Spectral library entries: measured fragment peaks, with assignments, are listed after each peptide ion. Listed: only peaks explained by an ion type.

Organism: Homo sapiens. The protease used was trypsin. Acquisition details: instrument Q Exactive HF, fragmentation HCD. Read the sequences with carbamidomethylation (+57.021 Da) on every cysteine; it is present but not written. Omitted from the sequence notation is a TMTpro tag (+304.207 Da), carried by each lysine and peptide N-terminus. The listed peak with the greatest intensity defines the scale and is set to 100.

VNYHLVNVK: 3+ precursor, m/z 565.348
110.072 100 imm H
136.076 12 imm Y
214.119 1 int(VN)
223.156 2 int(HL-CO)
251.151 2 int(HL)
305.215 5 cleaved tag
327.203 2 int(LVN)
376.288 1 a1
404.283 5 b1
409.728 27 b4 2+
451.321 24 y1
466.271 8 b5 2+
515.806 2 b6 2+
518.327 24 b2
550.389 10 y2
572.827 2 b7 2+
647.405 2 y3-NH3
653.396 15 a3
664.433 17 y3
681.390 65 b3
763.501 14 y4
790.456 3 a4
818.449 5 b4
876.584 5 y5
931.534 2 b5
Match probability: 0.99

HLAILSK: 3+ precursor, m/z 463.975
110.072 18 imm H
157.134 5 int(LA-CO)
173.129 3 int(LS-CO)
185.129 3 int(LA)
199.181 4 int(IL-CO)
201.124 1 int(LS)
221.641 23 b1 2+
227.176 1 int(IL)
278.183 51 b2 2+
305.215 8 cleaved tag
313.701 57 b3 2+
370.243 3 b4 2+
414.279 11 a1
442.274 100 b1
451.320 24 y1
520.343 2 y2-H2O
527.363 3 a2
537.350 1 b2-H2O
538.353 58 y2
555.358 18 b2
598.401 3 a3
626.396 35 b3
633.427 2 y3-H2O
651.437 27 y3
711.485 1 a4
739.480 4 b4
764.521 7 y4
835.559 1 y5
Match probability: 0.99

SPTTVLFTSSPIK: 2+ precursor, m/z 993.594
305.215 21 cleaved tag
360.230 5 int(VLF)
364.252 14 a1
392.247 100 b1
399.224 6 int(PTTV)
451.320 77 y1
512.308 5 int(PTTVL)
562.349 3 a3
564.400 4 y2
590.348 13 b3
661.458 88 y3
663.402 6 a4
673.385 7 b4-H2O
691.396 30 b4
748.490 33 y4
762.469 12 a5
772.455 11 b5-H2O
790.465 46 b5
835.523 25 y5
903.549 38 b6
936.572 27 y6
984.590 5 p-H2O 2+
1050.617 22 b7
1083.639 27 y7
1133.654 5 b8-H2O
1151.665 13 b8
1196.723 22 y8
1220.694 6 b9-H2O
1238.699 5 b9
1307.723 12 b10-H2O
1325.729 6 b10
1594.942 14 y12
Match probability: 0.99

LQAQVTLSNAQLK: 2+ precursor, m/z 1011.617
101.072 4 imm Q
305.215 43 cleaved tag
328.162 4 int(QAQ)
390.304 34 a1
418.299 97 b1
451.321 100 y1
518.363 9 a2
546.358 70 b2
564.405 59 y2
589.401 10 a3
617.396 50 b3
674.452 4 y3-H2O
675.436 12 y3-NH3
692.464 28 y3
717.460 13 a4
745.455 88 b4
763.502 31 y4
816.529 13 a5
844.523 69 b5
860.519 4 y5-NH3
877.545 23 y5
927.561 17 b6-H2O
945.571 39 b6
947.556 6 y6-NH3
964.577 47 y6
1002.616 4 p-H2O 2+
1003.104 18 p-NH3 2+
1030.658 4 a7
1040.645 18 b7-H2O
1058.656 23 b7
1077.661 20 y7
1127.677 5 b8-H2O
1145.688 16 b8
1161.687 5 y8-NH3
1178.709 44 y8
1241.720 5 b9-H2O
1259.734 14 b9
1277.778 18 y9
1330.766 18 b10
1388.813 5 y10-NH3
1405.838 8 y10
1458.829 13 b11
1476.876 10 y11
1571.911 9 b12
1587.912 5 y12-NH3
1604.935 7 y12
Match probability: 0.99